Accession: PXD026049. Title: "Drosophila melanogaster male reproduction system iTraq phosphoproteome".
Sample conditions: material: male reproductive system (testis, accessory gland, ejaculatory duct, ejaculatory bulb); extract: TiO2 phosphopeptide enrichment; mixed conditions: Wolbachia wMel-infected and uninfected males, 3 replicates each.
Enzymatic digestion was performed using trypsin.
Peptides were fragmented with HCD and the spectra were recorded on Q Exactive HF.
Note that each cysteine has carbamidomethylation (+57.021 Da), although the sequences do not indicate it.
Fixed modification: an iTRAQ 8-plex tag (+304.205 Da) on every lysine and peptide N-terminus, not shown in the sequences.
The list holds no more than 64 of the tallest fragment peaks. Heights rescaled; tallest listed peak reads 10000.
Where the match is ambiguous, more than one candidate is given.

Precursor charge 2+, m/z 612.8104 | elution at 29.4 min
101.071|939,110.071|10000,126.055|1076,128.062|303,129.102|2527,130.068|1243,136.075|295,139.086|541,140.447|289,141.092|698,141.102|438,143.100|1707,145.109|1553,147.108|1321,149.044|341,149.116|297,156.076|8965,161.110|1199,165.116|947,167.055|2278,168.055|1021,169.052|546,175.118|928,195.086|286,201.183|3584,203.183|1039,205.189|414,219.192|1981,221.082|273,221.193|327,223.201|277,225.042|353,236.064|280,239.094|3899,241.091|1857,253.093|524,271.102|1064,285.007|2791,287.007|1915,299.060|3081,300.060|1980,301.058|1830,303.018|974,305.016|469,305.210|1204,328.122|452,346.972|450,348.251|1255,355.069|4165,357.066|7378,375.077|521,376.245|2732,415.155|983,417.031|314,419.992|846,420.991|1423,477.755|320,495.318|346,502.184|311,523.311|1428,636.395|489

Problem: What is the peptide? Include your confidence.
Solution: AFLSSSGDH, high, 99%

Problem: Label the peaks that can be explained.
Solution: 110.071 -> immonium H | 156.076 -> y1 | 376.245 -> b1 | 523.311 -> b2 | 348.251 -> a1 | 305.210 -> tag ion | 271.102 -> y2 | 415.155 -> y4 | 253.093 -> y2-H2O | 636.395 -> b3 | 328.122 -> y3 | 495.318 -> a2 | 502.184 -> y5

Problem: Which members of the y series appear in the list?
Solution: y1, y2, y3, y4 and y5.

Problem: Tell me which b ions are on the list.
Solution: b1, b2 and b3.

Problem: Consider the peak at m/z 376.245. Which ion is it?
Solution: The signal at m/z 376.245 is annotated b1: the first residue (A), charge 1+.